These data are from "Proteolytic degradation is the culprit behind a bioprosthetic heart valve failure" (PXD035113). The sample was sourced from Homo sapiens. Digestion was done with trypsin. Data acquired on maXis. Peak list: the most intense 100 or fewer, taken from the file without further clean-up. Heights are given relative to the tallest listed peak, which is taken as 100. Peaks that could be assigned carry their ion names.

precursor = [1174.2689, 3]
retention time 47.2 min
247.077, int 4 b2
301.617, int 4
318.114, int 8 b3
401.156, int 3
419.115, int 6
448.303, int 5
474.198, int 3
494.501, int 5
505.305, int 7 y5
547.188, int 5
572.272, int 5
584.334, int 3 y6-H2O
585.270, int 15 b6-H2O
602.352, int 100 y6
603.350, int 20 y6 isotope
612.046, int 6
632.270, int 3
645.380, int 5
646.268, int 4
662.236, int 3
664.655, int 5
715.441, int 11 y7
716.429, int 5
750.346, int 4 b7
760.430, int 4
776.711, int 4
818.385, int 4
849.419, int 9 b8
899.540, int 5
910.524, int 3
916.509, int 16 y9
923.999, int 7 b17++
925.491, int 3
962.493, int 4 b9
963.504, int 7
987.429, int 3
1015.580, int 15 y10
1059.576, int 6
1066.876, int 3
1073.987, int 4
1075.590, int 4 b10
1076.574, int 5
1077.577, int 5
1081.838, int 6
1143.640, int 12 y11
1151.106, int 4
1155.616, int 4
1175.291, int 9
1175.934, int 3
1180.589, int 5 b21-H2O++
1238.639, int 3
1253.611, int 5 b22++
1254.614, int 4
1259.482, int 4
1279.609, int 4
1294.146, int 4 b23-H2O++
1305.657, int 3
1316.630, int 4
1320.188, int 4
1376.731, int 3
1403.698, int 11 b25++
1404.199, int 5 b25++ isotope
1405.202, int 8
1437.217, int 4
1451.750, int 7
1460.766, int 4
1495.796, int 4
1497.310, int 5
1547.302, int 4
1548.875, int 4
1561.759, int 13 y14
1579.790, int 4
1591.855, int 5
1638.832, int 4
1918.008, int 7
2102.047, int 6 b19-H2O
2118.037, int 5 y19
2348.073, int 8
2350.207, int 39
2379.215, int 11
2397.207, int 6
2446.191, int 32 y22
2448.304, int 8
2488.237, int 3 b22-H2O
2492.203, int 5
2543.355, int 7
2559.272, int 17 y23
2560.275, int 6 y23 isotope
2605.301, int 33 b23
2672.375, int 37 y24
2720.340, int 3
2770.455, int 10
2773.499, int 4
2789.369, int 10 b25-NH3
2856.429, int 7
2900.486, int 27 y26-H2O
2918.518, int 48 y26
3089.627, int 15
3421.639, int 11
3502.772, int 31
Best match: DMALTAFVLISLQEAKDIC(cam)EEQVNSLPGSITK (99%)
Molecular formula: C153H254N38O52S2; Calculated mass: 3519.7841 Da; Matched intensity: 56%; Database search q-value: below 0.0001; Source protein: Complement C3 (C3, P01024); Residues: 1140-1171; Species: Homo sapiens; Measured neutral mass: 3519.785 Da; Order not shown by the fragments: D1-M2, L4-A6, S11-Q13, E14-D17, C19-E21, N24-S25, G28-K32